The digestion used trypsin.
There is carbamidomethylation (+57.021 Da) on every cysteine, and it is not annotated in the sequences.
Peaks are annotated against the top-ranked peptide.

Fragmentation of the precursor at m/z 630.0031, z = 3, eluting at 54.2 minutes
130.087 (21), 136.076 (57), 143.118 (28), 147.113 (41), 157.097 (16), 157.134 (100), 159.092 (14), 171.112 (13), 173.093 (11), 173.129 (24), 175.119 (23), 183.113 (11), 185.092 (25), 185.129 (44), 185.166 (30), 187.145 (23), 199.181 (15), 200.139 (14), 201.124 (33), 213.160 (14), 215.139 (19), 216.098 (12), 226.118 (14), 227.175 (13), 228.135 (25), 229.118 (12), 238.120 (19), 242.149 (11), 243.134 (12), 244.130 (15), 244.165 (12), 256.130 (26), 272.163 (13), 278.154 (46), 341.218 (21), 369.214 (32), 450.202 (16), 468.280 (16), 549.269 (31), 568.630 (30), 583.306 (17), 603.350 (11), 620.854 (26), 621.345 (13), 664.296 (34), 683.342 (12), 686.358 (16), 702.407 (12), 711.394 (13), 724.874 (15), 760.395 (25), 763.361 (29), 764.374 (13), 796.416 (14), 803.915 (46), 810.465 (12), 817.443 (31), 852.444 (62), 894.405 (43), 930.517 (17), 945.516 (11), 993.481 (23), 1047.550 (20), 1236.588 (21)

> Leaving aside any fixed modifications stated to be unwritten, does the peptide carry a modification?
No modifications to list.

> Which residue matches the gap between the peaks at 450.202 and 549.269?
The separation is 99.067, consistent with valine (V) at residue mass 99.068.

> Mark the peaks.
147.11  y(1) +K
278.15  y(2) +M
450.20  y(4) +GD
549.27  y(5) +V
664.30  y(6) +D
763.36  y(7) +V
894.41  y(8) +M
993.48  y(9) +V
1236.59  y(11) +DK
724.87  y(13) 2+ +LV
760.40  y(14) 2+ +A
803.92  y(15) 2+ +S
852.44  y(16) 2+ +P
568.63  y(16) 3+
185.13  b(2) +AL
369.21  b(4) +PS
130.09  y(1)-NH3
711.39  b(14)-NH3 2+
157.13  a(2)
341.22  a(4)
157.10  internal VG
185.09  internal PS
185.17  internal LV-CO
213.16  internal LV
238.12  internal PSA-H2O
244.13  internal DK
256.13  internal PSA
272.16  internal SAL
468.28  internal PSALV
583.31  internal PSALVD

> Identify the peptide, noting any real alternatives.
ALPSALVDKVMVDVGDMK - confident